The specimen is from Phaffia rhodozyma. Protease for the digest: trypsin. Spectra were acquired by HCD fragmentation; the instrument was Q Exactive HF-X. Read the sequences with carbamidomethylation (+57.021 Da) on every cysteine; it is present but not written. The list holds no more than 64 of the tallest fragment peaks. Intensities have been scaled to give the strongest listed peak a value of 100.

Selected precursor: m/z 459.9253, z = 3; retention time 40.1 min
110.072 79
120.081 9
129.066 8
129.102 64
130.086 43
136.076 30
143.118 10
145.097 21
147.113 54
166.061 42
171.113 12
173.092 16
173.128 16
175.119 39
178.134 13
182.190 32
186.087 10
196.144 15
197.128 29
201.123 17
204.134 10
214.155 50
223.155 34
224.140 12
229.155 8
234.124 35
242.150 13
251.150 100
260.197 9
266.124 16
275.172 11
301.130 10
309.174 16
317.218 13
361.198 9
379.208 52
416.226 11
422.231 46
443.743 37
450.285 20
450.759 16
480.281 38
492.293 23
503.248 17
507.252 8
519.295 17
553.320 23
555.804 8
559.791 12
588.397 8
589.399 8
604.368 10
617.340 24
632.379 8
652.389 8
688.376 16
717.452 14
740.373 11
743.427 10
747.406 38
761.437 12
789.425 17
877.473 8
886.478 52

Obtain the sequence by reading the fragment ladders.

For the precursor at m/z 459.9253 in charge state 3+, the neutral mass is 1376.754 Da.

The y ladder begins at 19.018 (water plus a proton) and is read from the C-terminus:
y1 147.113: +128.095 = K
y2 260.197: +113.084 = L/I
y3 317.218: +57.021 = G
y4 480.281: +163.063 = Y
y5 617.340: +137.059 = H
y6 688.376: +71.036 = A
y7 789.425: +101.049 = T
y8 886.478: +97.053 = P
MH+ - last y ion: 491.28 = an open gap

b ladder, starting at 1.007 for a proton, read from the N-terminus:
b2 251.150: +250.143 = perhaps H + L/I (order unknown)
b3 379.208: +128.058 = Q
b4 492.293: +113.085 = L/I
b? 761.437: +269.144 = an open gap

These singly charged ions give only part of the sequence: {250.143}QLPTAHYGLK. L stands for leucine or isoleucine, which have the same mass.

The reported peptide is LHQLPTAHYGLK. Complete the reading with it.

LH accounts for the 250.143 gap (calc. 250.143).
Calculated mass 1376.756 Da; observed 1376.754 Da.

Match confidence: confident
Annotated peaks: Imm-H at 110.072, y1-H2O at 129.102, y1-NH3 at 130.086, Imm-Y at 136.076, internal-GL-CO at 143.118, internal-TA-CO at 145.097, y1 at 147.113, internal-GL at 171.113, internal-TA at 173.092, internal-QL-CO at 214.155, a2 at 223.155, internal-QL at 242.150, b2 at 251.150, y2 at 260.197, internal-HQ at 266.124, internal-HY at 301.130, y5^2+ at 309.174, y3 at 317.218, b3-H2O at 361.198, b3 at 379.208, y11^3+ at 422.231, y8^2+ at 443.743, y4 at 480.281, b4 at 492.293, y10-NH3^2+ at 555.804, b10^2+ at 559.791, y5 at 617.340, y6 at 688.376, b7 at 761.437, y7 at 789.425, y8 at 886.478